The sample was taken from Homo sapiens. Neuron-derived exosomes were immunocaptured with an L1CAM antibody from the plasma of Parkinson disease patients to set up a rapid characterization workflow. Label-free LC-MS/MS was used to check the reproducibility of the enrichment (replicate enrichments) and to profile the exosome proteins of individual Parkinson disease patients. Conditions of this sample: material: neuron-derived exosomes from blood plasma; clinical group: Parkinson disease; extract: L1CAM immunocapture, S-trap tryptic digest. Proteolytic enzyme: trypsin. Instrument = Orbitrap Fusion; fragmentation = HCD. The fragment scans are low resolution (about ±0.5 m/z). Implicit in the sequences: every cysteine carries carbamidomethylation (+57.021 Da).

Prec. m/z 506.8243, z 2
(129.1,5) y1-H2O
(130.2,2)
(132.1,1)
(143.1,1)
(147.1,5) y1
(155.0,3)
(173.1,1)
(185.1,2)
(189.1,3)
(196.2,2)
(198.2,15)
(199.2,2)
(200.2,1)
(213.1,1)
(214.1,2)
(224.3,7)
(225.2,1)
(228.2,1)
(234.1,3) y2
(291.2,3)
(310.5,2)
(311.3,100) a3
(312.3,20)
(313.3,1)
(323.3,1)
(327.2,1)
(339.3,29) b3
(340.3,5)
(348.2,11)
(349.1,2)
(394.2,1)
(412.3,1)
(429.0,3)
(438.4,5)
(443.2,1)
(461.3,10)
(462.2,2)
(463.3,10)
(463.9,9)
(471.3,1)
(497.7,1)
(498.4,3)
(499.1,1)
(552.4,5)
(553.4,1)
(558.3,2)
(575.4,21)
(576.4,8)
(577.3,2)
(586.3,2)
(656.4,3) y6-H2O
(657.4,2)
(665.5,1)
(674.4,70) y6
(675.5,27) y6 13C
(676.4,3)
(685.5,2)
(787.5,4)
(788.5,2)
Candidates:
1. LPKDVLLSK [moderate, 65%]
2. LPKVDLLSK [very low, 10%]
The order of two neighbouring residues is in doubt.